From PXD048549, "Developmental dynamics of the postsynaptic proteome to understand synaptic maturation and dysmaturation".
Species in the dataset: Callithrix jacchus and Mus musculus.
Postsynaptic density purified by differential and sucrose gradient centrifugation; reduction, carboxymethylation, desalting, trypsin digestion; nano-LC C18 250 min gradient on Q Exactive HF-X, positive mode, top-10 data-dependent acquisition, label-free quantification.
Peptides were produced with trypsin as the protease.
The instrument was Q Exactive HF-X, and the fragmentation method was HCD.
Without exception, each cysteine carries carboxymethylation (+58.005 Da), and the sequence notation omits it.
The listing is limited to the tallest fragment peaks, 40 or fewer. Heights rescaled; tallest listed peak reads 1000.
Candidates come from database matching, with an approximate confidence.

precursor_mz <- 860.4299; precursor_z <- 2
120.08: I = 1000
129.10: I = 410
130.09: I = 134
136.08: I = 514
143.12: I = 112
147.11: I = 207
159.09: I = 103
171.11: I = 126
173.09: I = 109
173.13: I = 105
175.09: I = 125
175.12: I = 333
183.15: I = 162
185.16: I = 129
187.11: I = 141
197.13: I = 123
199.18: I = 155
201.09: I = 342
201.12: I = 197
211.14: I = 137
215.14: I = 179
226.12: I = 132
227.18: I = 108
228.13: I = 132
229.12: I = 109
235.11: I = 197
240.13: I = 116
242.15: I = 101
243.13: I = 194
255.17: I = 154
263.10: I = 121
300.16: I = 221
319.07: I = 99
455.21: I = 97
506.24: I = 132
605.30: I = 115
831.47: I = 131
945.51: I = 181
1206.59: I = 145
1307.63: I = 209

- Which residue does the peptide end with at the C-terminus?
  It is arginine (R).

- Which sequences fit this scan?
  - AEVITCDVLLVCIGR | 0.90

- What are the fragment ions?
  201.09 b(2) | 175.12 y(1) | 300.16 b(3) | 1307.63 y(11) | 1206.59 y(10) | 506.24 y(4) | 831.47 y(7) | 605.30 y(5) | 173.09 a(2)

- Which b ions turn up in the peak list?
  b2 and b3.